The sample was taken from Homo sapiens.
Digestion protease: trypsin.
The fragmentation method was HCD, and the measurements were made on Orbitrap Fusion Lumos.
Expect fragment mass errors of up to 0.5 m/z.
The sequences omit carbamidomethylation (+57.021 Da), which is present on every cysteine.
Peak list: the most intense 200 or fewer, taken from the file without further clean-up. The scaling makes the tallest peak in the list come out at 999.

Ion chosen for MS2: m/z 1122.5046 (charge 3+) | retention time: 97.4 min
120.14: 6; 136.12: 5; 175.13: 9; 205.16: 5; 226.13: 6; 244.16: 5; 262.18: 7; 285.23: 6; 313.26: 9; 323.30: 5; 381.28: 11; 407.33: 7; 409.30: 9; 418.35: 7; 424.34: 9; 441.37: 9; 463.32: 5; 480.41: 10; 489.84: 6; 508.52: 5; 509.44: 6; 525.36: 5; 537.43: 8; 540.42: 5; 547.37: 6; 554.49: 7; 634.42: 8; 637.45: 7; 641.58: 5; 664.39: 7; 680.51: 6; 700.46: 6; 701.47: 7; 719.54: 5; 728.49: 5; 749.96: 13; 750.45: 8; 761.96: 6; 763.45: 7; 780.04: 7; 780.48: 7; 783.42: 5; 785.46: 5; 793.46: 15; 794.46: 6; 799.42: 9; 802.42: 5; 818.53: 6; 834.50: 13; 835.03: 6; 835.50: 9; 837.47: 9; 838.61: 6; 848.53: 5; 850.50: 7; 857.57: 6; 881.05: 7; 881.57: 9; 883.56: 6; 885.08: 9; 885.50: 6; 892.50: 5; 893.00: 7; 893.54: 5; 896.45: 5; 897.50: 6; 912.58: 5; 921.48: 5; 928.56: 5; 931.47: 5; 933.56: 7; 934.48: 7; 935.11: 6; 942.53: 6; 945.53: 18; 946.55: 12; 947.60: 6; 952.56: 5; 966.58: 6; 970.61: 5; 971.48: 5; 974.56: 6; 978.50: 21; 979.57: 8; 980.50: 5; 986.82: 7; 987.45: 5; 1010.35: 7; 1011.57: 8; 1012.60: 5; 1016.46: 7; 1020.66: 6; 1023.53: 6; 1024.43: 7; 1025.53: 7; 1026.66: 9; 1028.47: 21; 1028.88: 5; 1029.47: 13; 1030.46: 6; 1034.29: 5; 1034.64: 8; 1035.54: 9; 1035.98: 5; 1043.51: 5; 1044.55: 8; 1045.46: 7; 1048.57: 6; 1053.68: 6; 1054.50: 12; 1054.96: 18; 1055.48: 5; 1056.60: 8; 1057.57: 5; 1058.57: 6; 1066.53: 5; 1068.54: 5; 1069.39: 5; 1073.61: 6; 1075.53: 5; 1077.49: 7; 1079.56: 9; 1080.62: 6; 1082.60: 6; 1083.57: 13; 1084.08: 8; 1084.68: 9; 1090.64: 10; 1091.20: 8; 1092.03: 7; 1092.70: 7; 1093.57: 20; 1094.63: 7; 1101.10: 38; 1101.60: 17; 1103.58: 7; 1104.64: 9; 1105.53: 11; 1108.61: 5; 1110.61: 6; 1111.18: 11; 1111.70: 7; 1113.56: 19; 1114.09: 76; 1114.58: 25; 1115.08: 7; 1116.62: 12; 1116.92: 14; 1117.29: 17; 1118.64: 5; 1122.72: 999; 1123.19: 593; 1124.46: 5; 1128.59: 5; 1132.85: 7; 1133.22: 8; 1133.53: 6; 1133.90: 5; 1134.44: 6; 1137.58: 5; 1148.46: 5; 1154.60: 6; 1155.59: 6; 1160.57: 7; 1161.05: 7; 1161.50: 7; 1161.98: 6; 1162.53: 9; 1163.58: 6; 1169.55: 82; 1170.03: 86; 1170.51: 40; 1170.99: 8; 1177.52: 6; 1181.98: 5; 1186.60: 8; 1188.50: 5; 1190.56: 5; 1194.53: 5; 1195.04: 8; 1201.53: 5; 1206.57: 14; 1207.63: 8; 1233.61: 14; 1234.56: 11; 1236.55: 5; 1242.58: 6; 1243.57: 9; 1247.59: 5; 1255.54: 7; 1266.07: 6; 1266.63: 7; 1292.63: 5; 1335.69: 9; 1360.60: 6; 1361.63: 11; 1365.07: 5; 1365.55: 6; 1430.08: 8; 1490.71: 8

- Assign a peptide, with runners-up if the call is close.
  * GFGFVEFEDPRDADDAVYELDGKELCSER - 99%

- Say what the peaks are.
  120.14: imm. F, 136.12: imm. Y, 175.13: y1, 205.16: b2, 244.16: b3-H2O, 262.18: b3, 409.30: b4, 637.45: b6, 664.39: y5, 749.96: y12 2+, 793.46: y6, 794.46: y6 isotope, 799.42: y13 2+, 885.08: b16 2+, 892.50: y15 2+, 921.48: y7, 934.48: b17 2+, 978.50: y8, 979.57: y8 isotope, 1028.47: b9, 1075.53: y9-H2O, 1093.57: y9, 1094.63: y9 isotope, 1116.62: precursor-H2O 3+, 1170.03: y20 2+, 1194.53: b21 2+, 1206.57: y10, 1207.63: y10 isotope, 1335.69: y11

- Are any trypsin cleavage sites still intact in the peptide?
  2, on the C-terminal side of R11 and K23.

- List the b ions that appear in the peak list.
  b2, b3, b4, b6, b9, b16, b17 and b21.

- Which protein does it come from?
  Serine/arginine-rich splicing factor 5 (SRSF5, Q13243), residues 38 to 66.